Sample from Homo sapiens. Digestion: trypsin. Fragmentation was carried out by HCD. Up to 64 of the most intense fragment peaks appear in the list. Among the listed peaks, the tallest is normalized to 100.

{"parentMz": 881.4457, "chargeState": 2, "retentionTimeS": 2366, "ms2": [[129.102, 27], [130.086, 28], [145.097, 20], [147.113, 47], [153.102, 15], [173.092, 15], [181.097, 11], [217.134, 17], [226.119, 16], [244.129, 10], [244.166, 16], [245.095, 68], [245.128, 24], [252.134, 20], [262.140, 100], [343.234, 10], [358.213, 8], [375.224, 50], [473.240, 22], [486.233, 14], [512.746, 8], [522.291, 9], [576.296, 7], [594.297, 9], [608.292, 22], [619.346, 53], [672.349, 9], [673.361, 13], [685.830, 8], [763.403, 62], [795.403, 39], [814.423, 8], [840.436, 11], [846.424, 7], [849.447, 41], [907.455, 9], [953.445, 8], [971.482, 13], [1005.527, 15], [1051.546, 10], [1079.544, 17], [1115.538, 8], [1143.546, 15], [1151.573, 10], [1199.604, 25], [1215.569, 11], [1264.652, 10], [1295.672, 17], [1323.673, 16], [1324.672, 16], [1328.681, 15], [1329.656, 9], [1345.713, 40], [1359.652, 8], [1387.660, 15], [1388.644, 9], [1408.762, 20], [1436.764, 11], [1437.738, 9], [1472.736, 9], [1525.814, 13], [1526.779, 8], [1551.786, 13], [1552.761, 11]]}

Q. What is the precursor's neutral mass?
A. 1760.877 Da, which is the difference m/z − 1.00728 multiplied by 2.

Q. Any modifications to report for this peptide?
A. Yes, record oxidation on M4.

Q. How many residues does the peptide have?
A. The peptide is 16 residues long.

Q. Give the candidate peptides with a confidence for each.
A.
  ATPM[Oxidation]PSRPSTTPFIDK (almost certain, 99%)

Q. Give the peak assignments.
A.
129.102,y1-18
130.086,y1-17
145.097,a2
147.113,y1
173.092,b2
217.134,int PF-28
244.129,y2-18
245.095,int PM[Oxidation]
245.128,int PF
252.134,b3-18
262.140,y2
358.213,int PFI
375.224,y3
473.240,int PFID
512.746,b10-18(2+)
522.291,y4
619.346,y5
673.361,y12(2+)
685.830,b13-17(2+)
763.403,y14-64(2+)
795.403,y14(2+)
849.447,precursor-64(2+)
1005.527,y9
1079.544,b11-64
1143.546,b11
1323.673,b13-64
1324.672,b13-64 M+1
1328.681,y12-17
1345.713,y12
1387.660,b13
1551.786,b15-64

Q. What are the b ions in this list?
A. b2, b11 and b13.